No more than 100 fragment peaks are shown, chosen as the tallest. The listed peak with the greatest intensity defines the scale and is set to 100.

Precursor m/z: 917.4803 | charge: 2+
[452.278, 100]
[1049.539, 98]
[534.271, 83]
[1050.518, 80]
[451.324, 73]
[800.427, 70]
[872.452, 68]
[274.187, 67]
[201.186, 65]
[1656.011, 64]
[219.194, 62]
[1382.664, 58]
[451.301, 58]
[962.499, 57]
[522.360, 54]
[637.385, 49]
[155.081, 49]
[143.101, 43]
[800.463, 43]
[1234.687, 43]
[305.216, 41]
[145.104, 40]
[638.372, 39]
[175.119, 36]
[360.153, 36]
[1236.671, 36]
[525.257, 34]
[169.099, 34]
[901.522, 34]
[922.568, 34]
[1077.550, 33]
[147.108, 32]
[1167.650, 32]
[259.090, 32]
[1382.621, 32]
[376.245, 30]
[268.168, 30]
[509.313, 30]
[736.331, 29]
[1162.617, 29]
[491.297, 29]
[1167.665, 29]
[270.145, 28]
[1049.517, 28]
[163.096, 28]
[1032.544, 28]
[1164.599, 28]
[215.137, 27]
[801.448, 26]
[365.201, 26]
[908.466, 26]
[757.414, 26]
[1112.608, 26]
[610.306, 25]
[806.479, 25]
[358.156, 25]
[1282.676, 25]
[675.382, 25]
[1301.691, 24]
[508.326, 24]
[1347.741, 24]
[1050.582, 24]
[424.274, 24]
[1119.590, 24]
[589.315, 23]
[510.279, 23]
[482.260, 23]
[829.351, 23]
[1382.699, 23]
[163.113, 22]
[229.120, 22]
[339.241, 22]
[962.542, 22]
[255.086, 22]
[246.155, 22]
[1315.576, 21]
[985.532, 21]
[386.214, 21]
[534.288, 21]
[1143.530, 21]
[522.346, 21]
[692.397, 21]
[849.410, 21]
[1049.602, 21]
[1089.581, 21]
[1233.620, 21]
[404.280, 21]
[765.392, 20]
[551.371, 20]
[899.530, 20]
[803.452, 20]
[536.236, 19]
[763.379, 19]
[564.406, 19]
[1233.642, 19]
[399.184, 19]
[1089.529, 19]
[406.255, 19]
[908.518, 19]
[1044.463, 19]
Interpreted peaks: 175.119: y1+ +R | 274.187: y2+ +V | 534.271: y4+ +ME | 736.331: y6+ +SD | 849.410: y7+ +L | 962.499: y8+ +I | 1382.664: y12+ | 452.278: b1+ +(+304.21)-F | 757.414: b4+ +GTF | 872.452: b5+ +D | 985.532: b6+ +I | 360.153: y6-NH3++ | 491.297: b2-H2O+ | 908.466: precursor-H2O++ | 305.216: tag ion
Leading candidate: (+304.21)-FGTFDILSDMEVR
Certainty: 0.99
Mods: an iTRAQ 8-plex tag on the N-terminus
Molecular formula: C75[13C]7H128N19[15N]O25S
Error: +9.5 ppm
Bonds covered: 8 of 12
Stretches of unproven order: G2-F4, S8-D9, M10-E11

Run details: The sample material stems from Arachis hypogaea. Sample details: run type: fraction series; material: shell; extract: high-pH reversed-phase peptide fraction; itraq channels: mixed treatment conditions. Proteins were digested with trypsin. The experiment used TripleTOF 5600 as its mass spectrometer.